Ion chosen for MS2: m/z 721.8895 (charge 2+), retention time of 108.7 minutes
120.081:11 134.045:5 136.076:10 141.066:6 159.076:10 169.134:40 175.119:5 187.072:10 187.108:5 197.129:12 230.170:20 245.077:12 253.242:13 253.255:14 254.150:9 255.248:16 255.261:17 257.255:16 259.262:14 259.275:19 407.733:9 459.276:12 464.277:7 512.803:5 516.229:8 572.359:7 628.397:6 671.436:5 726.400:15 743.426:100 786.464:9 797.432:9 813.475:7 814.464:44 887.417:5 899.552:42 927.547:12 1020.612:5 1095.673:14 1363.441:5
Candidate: [TMT6plex]-RLEDAIPVGED
Match probability: 99%
Not ruled out: -
Monoisotopic mass: 1441.7616 Da
Error: +2.0 ppm
Intensity explained: 53%
Bond coverage: 6 of 10
Neutral mass: 1441.764 Da
Residues whose order the peaks leave open: R1-E3, V8-E10
Marked peaks: y1 = 134.045, whole tag = 230.170, y2-H2O = 245.077, PVG internal = 254.150, b5++ = 407.733, b6++ = 464.277, b7++ = 512.803, y5 = 516.229, b3 = 628.397, b4-NH3 = 726.400, b4 = 743.426, a5 = 786.464, b5-NH3 = 797.432, b5 = 814.464, a6 = 899.552, b6 = 927.547

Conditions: Source organism: Mytilus galloprovincialis. Experimental condition: material: oocytes; multiplexed conditions: seawater control, DMSO 1.5 M, ethylene glycol 1.5 M, each cryoprotectant with flash freezing or monitored slow freezing; fraction: 2. The proteins were cleaved with trypsin. The peptides were measured on LTQ Orbitrap Elite.